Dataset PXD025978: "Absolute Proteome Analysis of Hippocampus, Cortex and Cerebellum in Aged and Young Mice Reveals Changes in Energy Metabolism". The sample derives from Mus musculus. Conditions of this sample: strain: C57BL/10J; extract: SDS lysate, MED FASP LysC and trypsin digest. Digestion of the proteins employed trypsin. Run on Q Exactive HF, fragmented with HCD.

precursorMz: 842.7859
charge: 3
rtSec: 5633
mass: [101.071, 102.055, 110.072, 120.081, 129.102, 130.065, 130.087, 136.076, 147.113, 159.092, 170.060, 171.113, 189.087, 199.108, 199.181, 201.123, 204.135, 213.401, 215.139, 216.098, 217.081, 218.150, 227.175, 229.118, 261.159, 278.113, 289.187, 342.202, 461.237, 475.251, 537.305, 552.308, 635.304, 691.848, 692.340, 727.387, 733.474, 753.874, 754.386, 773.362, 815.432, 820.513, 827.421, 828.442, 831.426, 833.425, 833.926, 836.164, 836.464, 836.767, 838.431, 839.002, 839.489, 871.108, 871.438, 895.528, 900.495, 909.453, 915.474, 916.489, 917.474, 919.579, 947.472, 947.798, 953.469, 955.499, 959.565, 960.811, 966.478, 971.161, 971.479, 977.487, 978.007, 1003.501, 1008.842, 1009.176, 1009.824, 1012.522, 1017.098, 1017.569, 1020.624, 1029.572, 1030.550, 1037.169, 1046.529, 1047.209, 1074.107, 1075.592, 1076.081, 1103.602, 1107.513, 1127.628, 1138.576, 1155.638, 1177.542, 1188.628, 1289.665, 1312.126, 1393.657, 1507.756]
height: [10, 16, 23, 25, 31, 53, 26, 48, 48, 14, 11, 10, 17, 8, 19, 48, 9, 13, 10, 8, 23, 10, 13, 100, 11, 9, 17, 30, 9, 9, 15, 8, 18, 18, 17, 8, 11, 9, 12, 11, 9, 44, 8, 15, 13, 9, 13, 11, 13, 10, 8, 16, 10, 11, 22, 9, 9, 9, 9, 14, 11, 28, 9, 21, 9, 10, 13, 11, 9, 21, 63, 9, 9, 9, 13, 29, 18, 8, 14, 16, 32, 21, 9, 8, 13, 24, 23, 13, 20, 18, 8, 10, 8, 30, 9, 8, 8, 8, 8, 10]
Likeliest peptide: SEYNDQLTRATNLTVSAVRFLK (confidence 0.99)
Molecular formula: C110H180N32O36; Calculated mass: 2525.3238 Da; Error: +4.8 ppm; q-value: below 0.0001; From protein: Carnitine O-palmitoyltransferase 2, mitochondrial (Cpt2, P52825); Protein positions: 143-164; Species: Mus musculus; Stretches of unproven order: S1-E2, T8-R9, A10-N12, A17-R19, F20-L21
What each peak is: {"147.11": "y1", "204.14": "y3++", "733.47": "y6", "820.51": "y7", "919.58": "y8", "1020.62": "y9", "839.00": "y15++", "895.53": "y16++", "959.57": "y17++", "1017.10": "y18++", "1074.11": "y19++", "1155.64": "y20++", "217.08": "b2", "1107.51": "b9", "1393.66": "b12", "753.87": "b13++", "129.10": "y1-H2O", "130.09": "y1-NH3", "189.09": "a2", "836.77": "precursor-H2O+++", "101.07": "immonium Q", "102.06": "immonium E", "120.08": "immonium F", "136.08": "immonium Y"}
Probable co-eluting peptide: VEIIANDQGNRTTPSYVAFTDTERLIGDAAK/4 at m/z 842.18, with y2 218.15, b2 229.12, y3 289.19, b3 342.20, y5 461.24, y11 1188.63